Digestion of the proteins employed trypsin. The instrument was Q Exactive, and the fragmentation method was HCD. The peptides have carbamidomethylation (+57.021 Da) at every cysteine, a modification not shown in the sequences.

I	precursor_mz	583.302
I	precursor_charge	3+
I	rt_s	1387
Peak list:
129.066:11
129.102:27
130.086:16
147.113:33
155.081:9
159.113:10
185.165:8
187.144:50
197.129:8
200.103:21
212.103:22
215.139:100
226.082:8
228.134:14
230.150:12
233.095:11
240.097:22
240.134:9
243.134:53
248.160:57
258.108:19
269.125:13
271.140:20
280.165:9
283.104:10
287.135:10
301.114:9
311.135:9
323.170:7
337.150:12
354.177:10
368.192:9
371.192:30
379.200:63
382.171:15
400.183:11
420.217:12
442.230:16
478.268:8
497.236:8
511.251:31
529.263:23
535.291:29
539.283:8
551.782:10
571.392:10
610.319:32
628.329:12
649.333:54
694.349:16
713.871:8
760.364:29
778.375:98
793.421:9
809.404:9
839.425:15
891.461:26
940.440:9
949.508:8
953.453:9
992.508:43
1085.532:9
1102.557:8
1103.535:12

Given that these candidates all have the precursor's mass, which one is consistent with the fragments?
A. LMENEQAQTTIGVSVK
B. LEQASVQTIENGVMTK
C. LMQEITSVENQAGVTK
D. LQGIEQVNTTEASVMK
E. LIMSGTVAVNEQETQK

Candidate B. Looking at matched b and y ions, we get 1 for A, 15 for B, 2 for C, 2 for D and 1 for E.

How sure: 0.99
Identified fragments: y1 at 147.11, y2 at 248.16, y3 at 379.20, y4 at 478.27, y5 at 535.29, y6 at 649.33, y7 at 778.38, y8 at 891.46, y9 at 992.51, y11++ at 610.32, b2 at 243.13, b3 at 371.19, b4 at 442.23, b5 at 529.26, b6 at 628.33, y1-H2O at 129.10, y1-NH3 at 130.09, y2-H2O at 230.15, y7-H2O at 760.36, y10-H2O at 1102.56, y10-NH3 at 1103.54, y10-H2O++ at 551.78, b5-H2O at 511.25, b8-H2O at 839.43, a2 at 215.14, int QA at 200.10, int VQ at 228.13, int MT at 233.10, int EQ-H2O at 240.10, int EQ at 258.11, int QAS-H2O at 269.13, int NGV at 271.14, int ENG-H2O at 283.10, int QAS at 287.14, int ENG at 301.11, int ENGV at 400.18